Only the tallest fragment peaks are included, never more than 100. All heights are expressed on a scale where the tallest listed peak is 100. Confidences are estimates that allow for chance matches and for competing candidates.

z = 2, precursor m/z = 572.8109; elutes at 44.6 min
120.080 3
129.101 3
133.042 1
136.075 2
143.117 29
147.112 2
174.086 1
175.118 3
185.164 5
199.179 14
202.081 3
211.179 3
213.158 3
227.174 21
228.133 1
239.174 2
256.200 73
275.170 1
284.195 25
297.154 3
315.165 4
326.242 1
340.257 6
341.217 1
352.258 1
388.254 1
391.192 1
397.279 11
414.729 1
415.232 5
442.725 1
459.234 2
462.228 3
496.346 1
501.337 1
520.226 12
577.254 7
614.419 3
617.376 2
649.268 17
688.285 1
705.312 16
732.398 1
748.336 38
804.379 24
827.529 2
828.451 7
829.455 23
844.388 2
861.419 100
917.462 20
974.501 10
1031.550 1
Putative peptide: [Carbamidomethyl]-LIIVEGC[Carbamidomethyl]QR (moderate)
Observed mass: 1143.607 Da
Interpreted peaks: 133.042 imm(C(cam)) | 143.117 a1+ | 175.118 y1+ | 185.164 internal IV-CO | 199.179 internal II-CO | 213.158 internal IV | 227.174 internal II | 256.200 a2+ | 284.195 b2+ | 326.242 internal IIV | 397.279 b3+ | 496.346 b4+ | 520.226 y4+ | 649.268 y5+ | 748.336 y6+ | 844.388 y7-NH3+ | 861.419 y7+ | 974.501 y8+

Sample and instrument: The sample analysed here came from Homo sapiens. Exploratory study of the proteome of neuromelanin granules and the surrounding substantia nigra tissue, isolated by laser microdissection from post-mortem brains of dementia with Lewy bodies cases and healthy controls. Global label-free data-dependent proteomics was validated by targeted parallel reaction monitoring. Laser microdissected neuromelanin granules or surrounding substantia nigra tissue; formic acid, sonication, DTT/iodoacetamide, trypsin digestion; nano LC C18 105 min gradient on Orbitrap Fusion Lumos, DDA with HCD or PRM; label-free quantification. Protease for the digest: trypsin. Mass spectrometer: Orbitrap Fusion Lumos. Fragmentation method: HCD.